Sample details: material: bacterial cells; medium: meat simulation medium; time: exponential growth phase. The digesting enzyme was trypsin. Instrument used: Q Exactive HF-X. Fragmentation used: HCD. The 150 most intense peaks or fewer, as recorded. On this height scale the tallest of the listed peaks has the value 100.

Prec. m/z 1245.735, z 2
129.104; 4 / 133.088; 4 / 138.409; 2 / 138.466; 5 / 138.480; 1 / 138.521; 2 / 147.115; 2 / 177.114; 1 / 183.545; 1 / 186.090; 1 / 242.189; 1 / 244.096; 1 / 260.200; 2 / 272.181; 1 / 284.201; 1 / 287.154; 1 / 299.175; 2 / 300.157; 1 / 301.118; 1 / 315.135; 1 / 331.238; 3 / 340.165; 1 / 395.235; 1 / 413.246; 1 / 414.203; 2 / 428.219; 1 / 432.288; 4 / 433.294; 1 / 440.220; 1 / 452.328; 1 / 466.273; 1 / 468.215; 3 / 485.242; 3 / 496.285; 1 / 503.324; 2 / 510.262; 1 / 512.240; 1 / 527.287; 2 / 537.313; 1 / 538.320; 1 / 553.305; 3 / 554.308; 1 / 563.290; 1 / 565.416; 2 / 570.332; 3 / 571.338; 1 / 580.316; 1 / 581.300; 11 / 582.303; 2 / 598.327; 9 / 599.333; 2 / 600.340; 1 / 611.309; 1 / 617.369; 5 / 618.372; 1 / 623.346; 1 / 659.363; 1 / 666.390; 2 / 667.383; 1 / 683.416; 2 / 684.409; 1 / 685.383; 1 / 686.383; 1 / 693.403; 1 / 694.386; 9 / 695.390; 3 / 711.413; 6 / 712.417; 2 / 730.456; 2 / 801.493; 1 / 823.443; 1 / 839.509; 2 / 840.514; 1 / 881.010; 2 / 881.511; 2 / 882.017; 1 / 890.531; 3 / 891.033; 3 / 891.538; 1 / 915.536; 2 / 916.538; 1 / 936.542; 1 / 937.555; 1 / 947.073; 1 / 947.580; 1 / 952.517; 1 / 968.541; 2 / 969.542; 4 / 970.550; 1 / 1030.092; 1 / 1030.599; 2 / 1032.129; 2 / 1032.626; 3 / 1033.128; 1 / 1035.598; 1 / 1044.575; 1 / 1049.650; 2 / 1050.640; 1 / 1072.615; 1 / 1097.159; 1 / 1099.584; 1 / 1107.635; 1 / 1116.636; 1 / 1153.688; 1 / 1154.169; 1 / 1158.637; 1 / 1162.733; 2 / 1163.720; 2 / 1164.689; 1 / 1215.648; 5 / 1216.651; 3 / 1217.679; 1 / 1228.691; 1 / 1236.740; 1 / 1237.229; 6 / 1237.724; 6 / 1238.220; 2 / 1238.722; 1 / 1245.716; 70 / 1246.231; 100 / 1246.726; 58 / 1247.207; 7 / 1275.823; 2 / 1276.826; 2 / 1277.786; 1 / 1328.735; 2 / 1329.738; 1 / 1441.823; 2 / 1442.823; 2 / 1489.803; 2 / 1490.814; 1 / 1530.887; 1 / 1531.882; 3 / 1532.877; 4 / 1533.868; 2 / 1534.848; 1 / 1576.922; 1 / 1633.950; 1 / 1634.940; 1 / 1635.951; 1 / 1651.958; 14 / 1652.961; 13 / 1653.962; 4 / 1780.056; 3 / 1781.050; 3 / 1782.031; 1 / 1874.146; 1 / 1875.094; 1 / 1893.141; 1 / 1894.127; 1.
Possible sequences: {"LANEGLIKPILLGNENAINATAIK": "firm, 99%"}
Intensity explained: 39%; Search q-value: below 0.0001; Protein match: Phosphate acetyltransferase (pta, A0A9Q3XW24); Taxon: Leuconostoc gasicomitatum; Measured neutral mass: 2489.455 Da; Stretches of unproven order: L1-N3, P9-I10, G13-N14
Annotation: 147.115 = y1, 260.200 = y2, 331.238 = y3, 432.288 = y4, 503.324 = y5, 617.369 = y6, 730.456 = y7, 801.493 = y8, 915.536 = y9, 1044.575 = y10, 1215.648 = y12, 1328.735 = y13, 1441.823 = y14, 1651.958 = y16, 1780.056 = y17, 890.531 = y17++, 1893.141 = y18, 947.073 = y18++, 1032.129 = y20++, 299.175 = b3, 428.219 = b4, 485.242 = b5, 598.327 = b6, 711.413 = b7, 839.509 = b8, 1049.650 = b10, 1162.733 = b11, 1275.823 = b12, 881.010 = b17++, 1030.092 = b20++, 129.104 = y1-H2O, 242.189 = y2-H2O, 1633.950 = y16-H2O, 1634.940 = y16-NH3, 468.215 = b5-NH3, 580.316 = b6-H2O, 581.300 = b6-NH3, 693.403 = b7-H2O, 694.386 = b7-NH3, 570.332 = a6, 683.416 = a7, 1237.229 = precursor-NH3++, 186.090 = internal AN, 244.096 = internal NE, 284.201 = internal GLI, 300.157 = internal EGL, 301.118 = internal NEG, 315.135 = internal ANE, 413.246 = internal EGLI, 414.203 = internal NEGL, 452.328 = internal LIKP, 433.294 = y4 isotope, 571.338 = a6 isotope, 582.303 = b6-NH3 isotope, 599.333 = b6 isotope, 600.340 = b6 2nd isotope, 618.372 = y6 isotope, 695.390 = b7-NH3 isotope, 712.417 = b7 isotope, 840.514 = b8 isotope, 881.511 = b17++ isotope, 882.017 = b17++ 2nd isotope, 891.033 = y17++ isotope, 891.538 = y17++ 2nd isotope, 916.538 = y9 isotope, 947.580 = y18++ isotope, 1030.599 = b20++ isotope, 1032.626 = y20++ isotope, 1033.128 = y20++ 2nd isotope, 1216.651 = y12 isotope, 1237.724 = precursor-NH3++ isotope, 1238.220 = precursor-NH3++ 2nd isotope, 1238.722 = precursor-NH3++ 3rd isotope, 1276.826 = b12 isotope, 1329.738 = y13 isotope, 1442.823 = y14 isotope, 1635.951 = y16-NH3 isotope, 1652.961 = y16 isotope, 1653.962 = y16 2nd isotope, 1781.050 = y17 isotope